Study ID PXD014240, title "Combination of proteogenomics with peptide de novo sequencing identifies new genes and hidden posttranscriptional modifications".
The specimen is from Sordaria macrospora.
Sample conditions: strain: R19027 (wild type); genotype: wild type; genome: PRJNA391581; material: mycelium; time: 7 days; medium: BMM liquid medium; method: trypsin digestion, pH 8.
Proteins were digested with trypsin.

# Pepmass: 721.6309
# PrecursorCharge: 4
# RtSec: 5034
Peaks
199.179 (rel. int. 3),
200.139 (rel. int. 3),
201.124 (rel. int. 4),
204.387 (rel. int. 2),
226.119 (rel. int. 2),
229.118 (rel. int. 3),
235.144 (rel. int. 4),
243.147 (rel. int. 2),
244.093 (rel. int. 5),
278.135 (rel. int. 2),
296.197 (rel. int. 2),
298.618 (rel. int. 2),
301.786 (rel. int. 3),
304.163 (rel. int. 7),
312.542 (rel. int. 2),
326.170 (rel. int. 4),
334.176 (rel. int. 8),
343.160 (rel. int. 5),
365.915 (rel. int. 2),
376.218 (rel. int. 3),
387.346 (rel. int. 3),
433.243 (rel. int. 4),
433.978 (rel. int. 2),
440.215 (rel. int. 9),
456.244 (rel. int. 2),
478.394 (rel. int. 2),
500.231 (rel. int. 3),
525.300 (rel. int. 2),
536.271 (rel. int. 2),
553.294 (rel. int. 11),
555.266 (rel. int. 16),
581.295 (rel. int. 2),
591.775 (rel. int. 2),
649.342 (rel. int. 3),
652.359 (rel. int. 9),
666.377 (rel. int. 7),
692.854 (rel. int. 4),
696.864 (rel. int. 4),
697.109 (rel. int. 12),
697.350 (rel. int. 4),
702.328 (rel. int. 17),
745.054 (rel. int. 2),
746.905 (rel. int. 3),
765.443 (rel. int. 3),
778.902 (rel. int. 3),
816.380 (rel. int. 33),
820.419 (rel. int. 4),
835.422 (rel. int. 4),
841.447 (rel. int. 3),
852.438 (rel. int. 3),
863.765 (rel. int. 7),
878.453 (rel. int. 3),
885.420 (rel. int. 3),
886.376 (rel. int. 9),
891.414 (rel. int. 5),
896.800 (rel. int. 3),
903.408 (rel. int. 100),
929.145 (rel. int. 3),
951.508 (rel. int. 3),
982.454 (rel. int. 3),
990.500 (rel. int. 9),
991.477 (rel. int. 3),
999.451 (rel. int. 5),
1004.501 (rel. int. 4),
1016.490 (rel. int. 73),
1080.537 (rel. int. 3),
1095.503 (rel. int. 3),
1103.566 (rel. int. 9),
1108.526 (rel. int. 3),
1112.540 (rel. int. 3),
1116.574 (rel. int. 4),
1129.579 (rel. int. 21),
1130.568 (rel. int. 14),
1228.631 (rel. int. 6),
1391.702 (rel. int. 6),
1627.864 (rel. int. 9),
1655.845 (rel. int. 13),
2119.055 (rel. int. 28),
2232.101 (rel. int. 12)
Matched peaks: y2 +ER = 304.163, y4 +NH = 555.266, y4(2+) = 278.135, y5 +F = 702.328, y6 +N = 816.380, y7 +S = 903.408, y8 +L = 1016.490, y9 +I = 1129.579, y10 +V = 1228.631, y11 +Y = 1391.702, y18 = 2119.055, y19 +L = 2232.101, y19(2+) = 1116.574, y21(3+) +NL = 820.419, y24(4+) +PVE = 696.864, b3 +VPV = 296.197, b6 +ENL = 652.359, b7 +L = 765.443, b9 +GE = 951.508, b10 +E = 1080.537, b14(2+) = 746.905, b15 +Y = 1655.845, y5-NH3(2+) = 343.160, y7-NH3 = 886.376, y8-NH3 = 999.451, y8-NH3(2+) = 500.231, y9-NH3 = 1112.540, a15 = 1627.864, internal LS = 201.124, internal VE = 229.118, internal NK = 243.147, internal EN = 244.093, internal PVE = 326.170, internal GIY = 334.176, internal GIYV = 433.243, internal PVEN = 440.215, internal VENL = 456.244, internal PVENL = 553.294, internal PVENLL = 666.377
Matches:
  VPVENLLGEENKGIYVILSNFNHER 0.99
Modifications: none; Elemental formula: C129H203N35O40; Calculated monoisotopic mass: 2882.4927 Da; Intensity explained: 75%; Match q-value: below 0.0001; From protein: Cytochrome b5 heme-binding domain-containing protein (SMACR_05553, A0A8S9A050); Position in protein: 343-367; Organism: Sordaria macrospora; Measured neutral mass: 2882.494 Da